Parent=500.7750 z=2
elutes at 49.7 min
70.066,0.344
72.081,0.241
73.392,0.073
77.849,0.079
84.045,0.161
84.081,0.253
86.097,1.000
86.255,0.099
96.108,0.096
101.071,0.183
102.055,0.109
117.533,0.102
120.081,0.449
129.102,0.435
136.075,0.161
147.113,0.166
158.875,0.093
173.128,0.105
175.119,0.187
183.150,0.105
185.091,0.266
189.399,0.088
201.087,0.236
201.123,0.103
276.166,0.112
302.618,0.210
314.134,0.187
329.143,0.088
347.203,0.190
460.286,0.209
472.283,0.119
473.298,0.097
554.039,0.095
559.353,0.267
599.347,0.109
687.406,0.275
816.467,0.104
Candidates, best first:
1. [+42.0106]-AAEQVLATR (almost certain)
Elemental formula: C42H73N13O15
Calculated mass: 999.5349 Da
Bonds covered: 7 of 8
Observed mass: 999.535 Da
Residues whose order the peaks leave open: A1-A2
Fragment annotation:
175.119  y1
276.166  y2
347.203  y3
460.286  y4
559.353  y5
185.091  b2
314.134  b3
201.087  internal AE
329.143  internal AEQ
72.081  immonium V
84.045  immonium E-H2O
86.097  immonium L/I
101.071  immonium Q
102.055  immonium E

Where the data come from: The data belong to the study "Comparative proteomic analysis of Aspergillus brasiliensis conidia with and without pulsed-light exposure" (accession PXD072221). The specimen is from Aspergillus brasiliensis CBS 101740. Sample details: strain: CBS 101740; material: conidia; treatment: untreated control; dose: 0 J/cm2. The sample was digested using trypsin. Recorded on Q Exactive HF.